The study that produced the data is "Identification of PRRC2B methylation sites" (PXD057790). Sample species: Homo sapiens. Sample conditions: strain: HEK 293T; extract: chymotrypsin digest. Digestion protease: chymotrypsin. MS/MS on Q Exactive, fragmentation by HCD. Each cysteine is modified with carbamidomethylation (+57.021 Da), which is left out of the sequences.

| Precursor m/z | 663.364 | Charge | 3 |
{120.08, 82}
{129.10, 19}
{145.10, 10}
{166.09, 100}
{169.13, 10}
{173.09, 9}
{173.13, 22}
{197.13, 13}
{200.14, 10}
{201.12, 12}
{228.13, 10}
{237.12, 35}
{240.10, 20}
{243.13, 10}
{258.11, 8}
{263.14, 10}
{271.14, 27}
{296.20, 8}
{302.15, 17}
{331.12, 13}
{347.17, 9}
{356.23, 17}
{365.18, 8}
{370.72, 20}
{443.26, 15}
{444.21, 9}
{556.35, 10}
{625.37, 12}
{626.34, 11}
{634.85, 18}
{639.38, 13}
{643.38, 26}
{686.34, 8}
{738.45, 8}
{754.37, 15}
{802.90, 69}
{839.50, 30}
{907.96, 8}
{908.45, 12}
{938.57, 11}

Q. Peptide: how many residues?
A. Length: 18 residues.

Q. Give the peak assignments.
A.
y1 +F	166.09
y2 +A	237.12
y3 +Q	365.18
b2 +TV	201.12
b4 +KN	443.26
b5 +L	556.35
b6 +S	643.38
b7(2+) +P	370.72
b8 +V	839.50
b9 +V	938.57
b12(2+) +SNE	634.85
y3-H2O	347.17
b6-H2O	625.37
a2	173.13
int. PV-CO	169.13
int. PV	197.13
int. NL-CO	200.14
int. NL	228.13
int. EQ-H2O	240.10
int. EL	243.13
int. EQ	258.11
int. PVV	296.20
int. SNE	331.12
int. KNL	356.23
int. SNEL	444.21
imm F	120.08

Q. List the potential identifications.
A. TVKNLSPVVSNELLEQAF [very strong]

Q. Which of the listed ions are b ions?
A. b2, b4, b5, b6, b7, b8, b9 and b12.

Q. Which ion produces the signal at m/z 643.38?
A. What appears at m/z 643.38 is b6, namely the first 6 residues (TVKNLS), charge 1+.